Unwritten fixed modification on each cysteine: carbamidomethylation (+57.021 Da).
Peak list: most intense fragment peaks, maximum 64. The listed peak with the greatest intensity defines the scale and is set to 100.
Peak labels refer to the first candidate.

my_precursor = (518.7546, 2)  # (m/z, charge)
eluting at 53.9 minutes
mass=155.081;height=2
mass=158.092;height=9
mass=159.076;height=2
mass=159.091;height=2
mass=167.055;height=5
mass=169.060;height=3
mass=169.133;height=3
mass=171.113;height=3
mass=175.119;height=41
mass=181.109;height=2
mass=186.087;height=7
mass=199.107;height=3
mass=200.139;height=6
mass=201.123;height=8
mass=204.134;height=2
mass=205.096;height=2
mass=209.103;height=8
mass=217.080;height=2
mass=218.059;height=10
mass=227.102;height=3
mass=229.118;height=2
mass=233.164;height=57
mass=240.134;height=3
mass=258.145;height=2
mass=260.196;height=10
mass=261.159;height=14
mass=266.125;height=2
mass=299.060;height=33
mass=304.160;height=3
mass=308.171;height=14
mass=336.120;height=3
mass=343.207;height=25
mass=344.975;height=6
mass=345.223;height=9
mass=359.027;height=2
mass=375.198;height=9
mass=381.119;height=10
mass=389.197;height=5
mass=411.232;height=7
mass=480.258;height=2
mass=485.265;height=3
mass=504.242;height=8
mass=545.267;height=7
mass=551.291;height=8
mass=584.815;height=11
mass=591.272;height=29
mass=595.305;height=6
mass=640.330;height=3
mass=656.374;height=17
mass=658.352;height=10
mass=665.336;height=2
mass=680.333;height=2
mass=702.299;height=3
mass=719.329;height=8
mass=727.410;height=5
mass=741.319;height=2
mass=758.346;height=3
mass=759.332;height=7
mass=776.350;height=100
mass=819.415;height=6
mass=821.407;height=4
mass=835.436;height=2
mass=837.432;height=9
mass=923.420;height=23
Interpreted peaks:
175.119	y1 +R
304.160	y2 +E
375.198	y3 +A
504.242	y4 +E
591.272	y5 +S
719.329	y6 +Q
776.350	y7 +G
923.420	y8 +F
261.159	b2 +LF
158.092	y1-NH3
702.299	y6-NH3
758.346	y7-H2O
759.332	y7-NH3
233.164	a2
186.087	int(GQ)
205.096	int(FG)
217.080	int(SE)
Top candidate: LFGQSEAER
Certainty: firm
Theoretical neutral mass: 1035.4985 Da; Precursor error: -3.7 ppm; Intensity explained: 52%; Cleavages seen: 8 of 8; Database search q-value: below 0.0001; From protein: ABC transporter, ATP binding/permease protein (SPO0110, Q5LWQ5); Residues: 110-118; Organism: Ruegeria pomeroyi

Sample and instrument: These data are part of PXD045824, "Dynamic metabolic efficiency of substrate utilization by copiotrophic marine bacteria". Species in the dataset: Alteromonas macleodii and Ruegeria pomeroyi DSS-3. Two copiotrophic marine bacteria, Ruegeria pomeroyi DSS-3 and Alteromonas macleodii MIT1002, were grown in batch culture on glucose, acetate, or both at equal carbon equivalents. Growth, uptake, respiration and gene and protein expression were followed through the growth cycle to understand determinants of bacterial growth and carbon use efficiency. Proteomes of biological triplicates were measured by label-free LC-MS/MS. Protein digestion was performed with trypsin. Instrument for these spectra: Orbitrap Fusion.